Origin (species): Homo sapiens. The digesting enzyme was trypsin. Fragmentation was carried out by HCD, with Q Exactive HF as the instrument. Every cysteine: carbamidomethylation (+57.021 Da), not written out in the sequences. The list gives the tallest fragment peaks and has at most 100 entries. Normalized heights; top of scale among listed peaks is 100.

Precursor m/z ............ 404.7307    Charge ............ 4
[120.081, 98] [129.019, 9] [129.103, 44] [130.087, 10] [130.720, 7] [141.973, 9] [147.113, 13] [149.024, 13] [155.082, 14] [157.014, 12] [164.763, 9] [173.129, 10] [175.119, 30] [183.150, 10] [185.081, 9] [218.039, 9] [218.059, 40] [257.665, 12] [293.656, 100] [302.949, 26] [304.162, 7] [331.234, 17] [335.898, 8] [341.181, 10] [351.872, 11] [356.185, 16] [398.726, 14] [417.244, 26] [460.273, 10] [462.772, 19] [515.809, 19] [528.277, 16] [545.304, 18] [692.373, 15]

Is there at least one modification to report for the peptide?
No, none.

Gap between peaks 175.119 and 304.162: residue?
gap=129.043; residue=glutamate (E); residue mass=129.043

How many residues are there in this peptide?
13 residues in total.

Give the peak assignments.
175.119 (y1), 304.162 (y2), 417.244 (y3), 545.304 (y4), 692.373 (y5), 515.809 (y8^2), 293.656 (b5^2), 398.726 (b7^2), 462.772 (b8^2), 528.277 (y4-NH3), 120.081 (imm(F))

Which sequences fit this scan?
* RGRTDPLKFQIER, 99%

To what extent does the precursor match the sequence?
With a calculated m/z of 404.7311, the error comes to -1.1 ppm.